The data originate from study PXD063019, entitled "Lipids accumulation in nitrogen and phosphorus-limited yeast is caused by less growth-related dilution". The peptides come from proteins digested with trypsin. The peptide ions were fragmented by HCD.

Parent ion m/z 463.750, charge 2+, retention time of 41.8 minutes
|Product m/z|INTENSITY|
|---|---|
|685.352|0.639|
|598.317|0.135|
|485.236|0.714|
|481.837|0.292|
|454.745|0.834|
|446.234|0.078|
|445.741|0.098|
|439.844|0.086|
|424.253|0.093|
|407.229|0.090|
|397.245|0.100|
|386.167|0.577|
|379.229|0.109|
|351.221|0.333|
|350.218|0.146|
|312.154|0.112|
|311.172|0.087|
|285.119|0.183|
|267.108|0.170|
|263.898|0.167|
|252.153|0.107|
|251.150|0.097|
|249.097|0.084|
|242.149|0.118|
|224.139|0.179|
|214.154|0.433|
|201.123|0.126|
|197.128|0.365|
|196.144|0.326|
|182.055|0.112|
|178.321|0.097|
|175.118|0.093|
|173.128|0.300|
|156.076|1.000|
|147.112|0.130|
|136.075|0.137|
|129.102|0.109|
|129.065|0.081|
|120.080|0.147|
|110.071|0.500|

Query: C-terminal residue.
Histidine, written H.

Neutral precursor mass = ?
With 1.00728 as the proton mass, (m/z − 1.00728) × 2 = 925.485 Da.

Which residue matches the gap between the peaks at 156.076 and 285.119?
The spacing comes out at 129.043. That corresponds to glutamate (E), residue mass 129.043.

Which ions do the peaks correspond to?
ion	m/z
imm. H	110.071
y(1)	156.076
internal-LS-CO	173.128
internal-LS	201.123
a(2)	214.154
b(2)-H2O	224.139
b(2)	242.149
y(2)-H2O	267.108
y(2)	285.119
b(3)-H2O	311.172
b(3)-NH3	312.154
y(3)	386.167
b(4)-H2O	424.253
precursor-H2O++	454.745
y(4)	485.236
y(5)	598.317
y(6)	685.352

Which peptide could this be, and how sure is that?
* QLSLVTEH, probability 99%

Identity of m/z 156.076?
That peak, m/z 156.076, is y(1): the last residue (H), charge 1+.

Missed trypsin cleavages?
No missed cleavages.

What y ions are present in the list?
y1, y2, y3, y4, y5 and y6.